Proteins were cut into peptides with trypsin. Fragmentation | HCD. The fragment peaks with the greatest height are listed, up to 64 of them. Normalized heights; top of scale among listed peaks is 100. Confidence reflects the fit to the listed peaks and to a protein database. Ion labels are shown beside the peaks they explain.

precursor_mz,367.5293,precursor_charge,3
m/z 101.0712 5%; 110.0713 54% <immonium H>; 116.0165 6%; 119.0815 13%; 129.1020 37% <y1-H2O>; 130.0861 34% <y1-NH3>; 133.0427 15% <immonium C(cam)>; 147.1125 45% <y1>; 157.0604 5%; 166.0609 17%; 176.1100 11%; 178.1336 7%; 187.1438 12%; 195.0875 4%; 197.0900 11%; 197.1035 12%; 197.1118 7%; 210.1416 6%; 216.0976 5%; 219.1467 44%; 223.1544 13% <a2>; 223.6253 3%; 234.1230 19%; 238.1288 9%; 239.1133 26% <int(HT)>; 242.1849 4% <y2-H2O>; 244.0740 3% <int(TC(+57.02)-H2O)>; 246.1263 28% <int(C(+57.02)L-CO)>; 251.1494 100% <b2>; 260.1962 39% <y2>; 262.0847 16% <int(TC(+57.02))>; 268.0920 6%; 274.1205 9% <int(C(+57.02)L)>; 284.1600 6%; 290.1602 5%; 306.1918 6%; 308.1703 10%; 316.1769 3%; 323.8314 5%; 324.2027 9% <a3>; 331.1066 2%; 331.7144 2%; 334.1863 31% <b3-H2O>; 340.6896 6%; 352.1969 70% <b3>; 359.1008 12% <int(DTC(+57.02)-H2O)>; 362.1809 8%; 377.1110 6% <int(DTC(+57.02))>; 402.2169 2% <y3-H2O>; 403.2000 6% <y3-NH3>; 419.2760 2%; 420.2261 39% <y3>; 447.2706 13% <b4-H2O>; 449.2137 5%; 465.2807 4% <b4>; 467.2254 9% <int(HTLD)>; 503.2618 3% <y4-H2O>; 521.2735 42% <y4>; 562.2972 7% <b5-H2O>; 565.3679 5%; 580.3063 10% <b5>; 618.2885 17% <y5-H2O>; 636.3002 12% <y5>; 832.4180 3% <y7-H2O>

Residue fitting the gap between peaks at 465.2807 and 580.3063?
Here the gap is 115.0256, a match for aspartate (D) with its residue mass of 115.0269.

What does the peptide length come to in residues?
It contains 9 residues.

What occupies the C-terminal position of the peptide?
Residue: lysine (K).

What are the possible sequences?
LHTLDTC(+57.02)LK, probability 0.99

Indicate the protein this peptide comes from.
FAST kinase domain-containing protein 2, mitochondrial (FASTKD2, Q9NYY8), residues 540 to 548.

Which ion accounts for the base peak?
You are looking at b2 at m/z 251.1494, which corresponds to the first 2 residues (LH), charge 1+.

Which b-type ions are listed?
b2, b3, b4 and b5.